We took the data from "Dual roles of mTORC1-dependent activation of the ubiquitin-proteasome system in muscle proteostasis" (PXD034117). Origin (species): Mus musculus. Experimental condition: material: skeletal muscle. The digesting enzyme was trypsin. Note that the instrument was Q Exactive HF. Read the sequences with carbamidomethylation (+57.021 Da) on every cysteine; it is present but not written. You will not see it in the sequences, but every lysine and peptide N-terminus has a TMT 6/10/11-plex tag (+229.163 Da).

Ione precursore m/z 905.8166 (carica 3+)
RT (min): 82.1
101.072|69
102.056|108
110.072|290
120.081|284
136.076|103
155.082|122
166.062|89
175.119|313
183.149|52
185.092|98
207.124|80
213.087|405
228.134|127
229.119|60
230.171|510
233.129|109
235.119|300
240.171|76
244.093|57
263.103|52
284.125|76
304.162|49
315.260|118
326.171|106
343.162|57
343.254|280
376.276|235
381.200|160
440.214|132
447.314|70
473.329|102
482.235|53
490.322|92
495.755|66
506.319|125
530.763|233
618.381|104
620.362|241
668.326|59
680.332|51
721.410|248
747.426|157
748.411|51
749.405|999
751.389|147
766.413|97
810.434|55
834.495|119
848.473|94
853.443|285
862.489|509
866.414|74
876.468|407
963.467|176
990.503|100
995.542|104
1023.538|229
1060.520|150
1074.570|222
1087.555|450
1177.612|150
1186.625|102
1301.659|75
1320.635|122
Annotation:
* 175.12 = y1
* 304.16 = y2
* 766.41 = y6
* 853.44 = y7
* 990.50 = y8
* 495.76 = y8++
* 1087.56 = y9
* 1186.63 = y10
* 1301.66 = y11
* 343.25 = b1
* 506.32 = b2
* 620.36 = b3
* 749.41 = b4
* 862.49 = b5
* 1074.57 = b7
* 315.26 = a1
* 721.41 = a4
* 834.50 = a5
* 185.09 = int. PD-CO
* 207.12 = int. PH-CO
* 213.09 = int. PD
* 228.13 = int. IN
* 229.12 = int. DI
* 235.12 = int. PH
* 244.09 = int. NE
* 326.17 = int. IPD
* 343.16 = int. DIN
* 440.21 = int. PDIN
* 668.33 = int. PDINLD
* 102.06 = immonium E
* 110.07 = immonium H
* 136.08 = immonium Y
* 230.17 = tag ion
Matches:
- IYNEIPDINLDVPHSYSVLER	high, 99%
Modifications: only the fixed ones
Chemical formula: C120[13C]4H192N29[15N]O38
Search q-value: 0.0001
From protein: Programmed cell death protein 4 (Pdcd4, Q61823)
Position in protein: 408-428